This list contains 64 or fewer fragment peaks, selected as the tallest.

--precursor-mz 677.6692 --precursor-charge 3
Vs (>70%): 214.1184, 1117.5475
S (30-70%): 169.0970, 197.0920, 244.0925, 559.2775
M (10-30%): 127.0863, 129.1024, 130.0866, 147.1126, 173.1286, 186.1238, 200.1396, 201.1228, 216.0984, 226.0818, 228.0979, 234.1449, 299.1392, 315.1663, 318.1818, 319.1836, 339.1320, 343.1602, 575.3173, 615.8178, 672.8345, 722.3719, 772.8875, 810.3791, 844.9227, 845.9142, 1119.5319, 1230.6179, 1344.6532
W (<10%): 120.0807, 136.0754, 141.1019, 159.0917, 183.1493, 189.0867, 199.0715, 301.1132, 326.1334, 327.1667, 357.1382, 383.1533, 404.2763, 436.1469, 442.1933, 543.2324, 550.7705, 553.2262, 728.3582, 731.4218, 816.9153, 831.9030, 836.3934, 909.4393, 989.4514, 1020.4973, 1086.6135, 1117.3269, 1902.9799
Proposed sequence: VNEGSTVNLPC(+57.02)ERPPFSK (near certain, 99%)
Mods: carbamidomethylation on C11
Molecular formula: C87H139N25O29S
Error: -1.6 ppm
Share of listed intensity explained: 68%
Backbone bonds with an ion: 12 of 17
Taxon: Salmo salar
Observed mass: 2029.986 Da
Annotated peaks: 147.1126 [y1 +K], 234.1449 [y2 +S], 575.3173 [y5 +PPF], 731.4218 [y6 +R], 1020.4973 [y8 +C(+57.02)E], 1117.5475 [y9 +P], 559.2775 [y9++], 1230.6179 [y10 +L], 615.8178 [y10++], 1344.6532 [y11 +N], 672.8345 [y11++], 722.3719 [y12++ +V], 772.8875 [y13++ +T], 844.9227 [y15++ +GS], 909.4393 [y16++ +E], 214.1184 [b2 +VN], 343.1602 [b3 +E], 129.1024 [y1-H2O], 130.0866 [y1-NH3], 550.7705 [y9-NH3++], 197.0920 [b2-NH3], 326.1334 [b3-NH3], 383.1533 [b4-NH3], 186.1238 [a2], 315.1663 [a3], 173.1286 [int. TV-CO], 189.0867 [int. ST], 201.1228 [int. TV], 216.0984 [int. NE-CO], 226.0818 [int. NE-H2O], 244.0925 [int. NE], 301.1132 [int. NEG], 543.2324 [int. PC(+57.02)ER], 120.0807 [immonium F]

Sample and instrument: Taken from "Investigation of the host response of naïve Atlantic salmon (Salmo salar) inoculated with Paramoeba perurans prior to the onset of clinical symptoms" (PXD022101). The sample derives from Salmo salar. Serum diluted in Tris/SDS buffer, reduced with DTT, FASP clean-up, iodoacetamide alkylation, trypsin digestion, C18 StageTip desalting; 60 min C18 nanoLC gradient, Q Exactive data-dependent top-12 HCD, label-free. Sample details: material: blood serum. Protease used: trypsin. Mass spectrometer Q Exactive, fragmentation HCD.